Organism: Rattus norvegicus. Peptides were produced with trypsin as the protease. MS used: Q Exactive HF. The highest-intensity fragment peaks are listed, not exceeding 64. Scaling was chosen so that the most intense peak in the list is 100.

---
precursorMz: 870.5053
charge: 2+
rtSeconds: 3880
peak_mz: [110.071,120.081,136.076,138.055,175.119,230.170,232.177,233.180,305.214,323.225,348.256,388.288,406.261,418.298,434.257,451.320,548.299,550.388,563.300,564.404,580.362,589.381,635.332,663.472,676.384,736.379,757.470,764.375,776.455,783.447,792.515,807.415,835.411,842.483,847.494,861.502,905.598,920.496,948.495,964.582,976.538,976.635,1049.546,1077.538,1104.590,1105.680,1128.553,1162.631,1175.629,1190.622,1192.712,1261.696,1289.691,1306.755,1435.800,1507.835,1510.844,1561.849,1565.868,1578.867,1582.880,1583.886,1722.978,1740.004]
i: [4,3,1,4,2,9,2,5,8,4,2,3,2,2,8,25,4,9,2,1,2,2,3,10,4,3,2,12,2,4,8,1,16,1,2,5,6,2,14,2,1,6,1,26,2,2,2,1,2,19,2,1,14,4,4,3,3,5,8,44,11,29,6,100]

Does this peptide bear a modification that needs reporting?
Yes, the peptide carries a TMTpro tag on the N-terminus and a TMTpro tag on K10.

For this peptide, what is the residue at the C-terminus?
Residue: lysine (K).

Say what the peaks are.
305.214  tag ion
406.261  a1
434.257  b1
451.320  y1
548.299  b2
550.388  y2
635.332  b3
663.472  y3
736.379  a4
764.375  b4
792.515  y4
807.415  a5
835.411  b5
861.502  precursor-H2O²⁺
905.598  y5
920.496  a6
948.495  b6
976.635  y6
1049.546  a7
1077.538  b7
1105.680  y7
1162.631  a8
1190.622  b8
1192.712  y8
1261.696  a9
1289.691  b9
1306.755  y9
1740.004  precursor

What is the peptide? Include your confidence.
(+304.21)-ENSEALELVK(+304.21) (confidence 99%)

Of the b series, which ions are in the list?
b1, b2, b3, b4, b5, b6, b7, b8 and b9.

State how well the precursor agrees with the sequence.
m/z calculated: 870.5054. Resulting error: -0.1 ppm.

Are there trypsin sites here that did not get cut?
No missed sites.